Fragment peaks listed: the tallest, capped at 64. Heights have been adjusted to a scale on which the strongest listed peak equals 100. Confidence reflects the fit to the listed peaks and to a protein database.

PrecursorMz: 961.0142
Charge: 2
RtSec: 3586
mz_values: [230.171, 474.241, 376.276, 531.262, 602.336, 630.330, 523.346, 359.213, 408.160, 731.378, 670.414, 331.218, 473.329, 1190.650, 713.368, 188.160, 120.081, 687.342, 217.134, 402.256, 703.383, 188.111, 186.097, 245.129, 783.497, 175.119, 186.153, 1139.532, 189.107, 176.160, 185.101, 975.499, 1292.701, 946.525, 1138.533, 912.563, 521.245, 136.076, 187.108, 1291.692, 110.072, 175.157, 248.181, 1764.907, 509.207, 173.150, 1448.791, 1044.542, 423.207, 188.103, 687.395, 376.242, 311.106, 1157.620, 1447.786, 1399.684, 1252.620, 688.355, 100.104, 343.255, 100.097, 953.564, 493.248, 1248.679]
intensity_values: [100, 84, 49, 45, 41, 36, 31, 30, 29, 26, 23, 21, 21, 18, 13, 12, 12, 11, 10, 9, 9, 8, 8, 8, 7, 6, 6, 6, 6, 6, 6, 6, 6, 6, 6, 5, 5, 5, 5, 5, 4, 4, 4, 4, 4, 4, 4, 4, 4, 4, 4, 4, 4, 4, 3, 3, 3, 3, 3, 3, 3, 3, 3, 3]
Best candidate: (+229.16)-EDGVTPFM(+31.99)IFFK(+229.16)
Certainty: 0.90
Chemical formula: C85[13C]8H139N15[15N]2O24S
Precursor error: +1.6 ppm
Matched intensity: 78%
Bond coverage: 10 of 11
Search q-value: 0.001
Taxon: Mus musculus
Observed mass: 1920.014 Da
Marked peaks: 120.081: Imm-F; 217.134: int PF-CO; 230.171: intact tag; 245.129: int PF; 311.106: int FM(+31.99); 331.218: a1; 359.213: b1; 376.276: y1; 408.160: int PFM(+31.99); 474.241: b2; 509.207: int TPFM(+31.99); 521.245: int PFM(+31.99)I; 523.346: y2; 531.262: b3; 602.336: a4; 630.330: b4; 670.414: y3; 703.383: a5; 713.368: b5-H2O; 731.378: b5; 783.497: y4; 946.525: y5; 975.499: b7; 1138.533: b8; 1139.532: b8 isotope; 1190.650: y7; 1291.692: y8; 1292.701: y8 isotope; 1447.786: y10; 1448.791: y10 isotope

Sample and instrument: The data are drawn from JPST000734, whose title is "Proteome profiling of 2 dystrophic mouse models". The sample derives from Mus musculus. The sample: strain: C57BL/6 background; material: tibialis anterior muscle; health: mixed: healthy and Duchenne muscular dystrophy models; multiplexed genotypes: wild type, mdx, mdx52 (3 mice each); fraction: IEF fraction 32. Protease: trypsin. Tandem mass spectra were obtained on Q Exactive by means of HCD fragmentation.